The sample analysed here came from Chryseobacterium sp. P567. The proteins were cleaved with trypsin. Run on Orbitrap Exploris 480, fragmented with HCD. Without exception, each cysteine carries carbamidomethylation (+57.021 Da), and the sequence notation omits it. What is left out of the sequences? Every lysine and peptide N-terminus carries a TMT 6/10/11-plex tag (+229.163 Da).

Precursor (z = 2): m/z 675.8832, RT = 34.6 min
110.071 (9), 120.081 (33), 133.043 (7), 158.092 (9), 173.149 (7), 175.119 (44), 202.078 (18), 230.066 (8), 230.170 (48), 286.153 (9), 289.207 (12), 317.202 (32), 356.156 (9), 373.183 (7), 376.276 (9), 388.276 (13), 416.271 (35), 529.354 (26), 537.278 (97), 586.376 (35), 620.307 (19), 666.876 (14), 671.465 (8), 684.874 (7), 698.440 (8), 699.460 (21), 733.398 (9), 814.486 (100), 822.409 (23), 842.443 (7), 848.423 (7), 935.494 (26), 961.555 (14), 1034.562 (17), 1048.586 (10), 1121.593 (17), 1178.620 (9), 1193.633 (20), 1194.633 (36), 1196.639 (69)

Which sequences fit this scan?
SVLGIDFSQR, secure

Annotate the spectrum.
120.081: imm. F
158.092: y1-NH3+
175.119: y1+
230.170: whole tag
286.153: y2-NH3+
289.207: a1+
317.202: b1+
373.183: y3-NH3+
388.276: a2+
416.271: b2+
529.354: b3+
537.278: y4+
586.376: b4+
666.876: prec-H2O++
671.465: a5+
699.460: b5+
814.486: b6+
822.409: y7+
935.494: y8+
961.555: b7+
1034.562: y9+
1048.586: b8+

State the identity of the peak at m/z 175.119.
m/z 175.119: y1+, the last residue (R), charge 1+.

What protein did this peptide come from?
M1 family peptidase (EU348_18070, A0A411DRJ7, Chryseobacterium indologenes), residues 589 to 598; the same sequence is also encoded elsewhere (other genes: 3).

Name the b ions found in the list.
b1, b2, b3, b4, b5, b6, b7 and b8.